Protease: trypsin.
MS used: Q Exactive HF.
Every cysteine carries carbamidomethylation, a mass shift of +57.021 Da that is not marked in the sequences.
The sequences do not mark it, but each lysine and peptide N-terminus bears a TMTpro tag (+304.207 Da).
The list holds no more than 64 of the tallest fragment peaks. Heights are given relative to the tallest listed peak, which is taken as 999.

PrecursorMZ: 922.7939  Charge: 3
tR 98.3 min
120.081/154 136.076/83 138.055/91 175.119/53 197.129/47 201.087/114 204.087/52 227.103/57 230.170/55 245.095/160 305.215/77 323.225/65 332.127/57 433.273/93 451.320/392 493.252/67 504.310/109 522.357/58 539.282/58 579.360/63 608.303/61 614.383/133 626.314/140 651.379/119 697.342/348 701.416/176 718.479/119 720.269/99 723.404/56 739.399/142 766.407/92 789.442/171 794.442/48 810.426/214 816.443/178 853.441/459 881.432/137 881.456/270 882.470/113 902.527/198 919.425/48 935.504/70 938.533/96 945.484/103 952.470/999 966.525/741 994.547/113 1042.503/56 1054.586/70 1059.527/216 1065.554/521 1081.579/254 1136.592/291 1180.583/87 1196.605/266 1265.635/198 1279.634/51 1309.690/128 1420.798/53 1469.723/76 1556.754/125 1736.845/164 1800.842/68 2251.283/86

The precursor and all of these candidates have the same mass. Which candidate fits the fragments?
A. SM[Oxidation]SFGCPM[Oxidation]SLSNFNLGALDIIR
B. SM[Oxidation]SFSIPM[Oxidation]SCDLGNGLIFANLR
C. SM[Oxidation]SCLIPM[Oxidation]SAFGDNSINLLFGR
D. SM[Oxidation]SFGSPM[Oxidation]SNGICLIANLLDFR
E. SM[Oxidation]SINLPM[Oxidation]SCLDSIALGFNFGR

E, SM[Oxidation]SINLPM[Oxidation]SCLDSIALGFNFGR.

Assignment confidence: 99%
Fragment ions:
imm F 120.081
y(1) 175.119
whole tag 305.215
internal PM[Oxidation]S 332.127
y(4) 493.252
b(2) 539.282
b(3)-H2O 608.303
b(3) 626.314
y(6) 697.342
internal PM[Oxidation]SCLD 720.269
b(4) 739.399
b(5)-CH4SO 789.442
y(7) 810.426
b(5) 853.441
y(8) 881.456
b(6)-CH4SO 902.527
a(6) 938.533
b(6) 966.525
y(9) 994.547
y(10) 1081.579
y(11) 1196.605
b(9)-H2O 1279.634
y(12) 1309.690
y(13) 1469.723
y(14) 1556.754
y(16)-CH4SO 1736.845
y(16) 1800.842
Looks chimeric with: QAFDDAIAELDTLNEDSYK (3+), giving y(1) 451.320, b(2) 504.310, y(2) 614.383, b(3) 651.379, y(3) 701.416, b(4) 766.407, y(4) 816.443, b(5) 881.432, y(5) 945.484, b(6) 952.470, y(6) 1059.527, b(7) 1065.554, b(8) 1136.592, b(9) 1265.635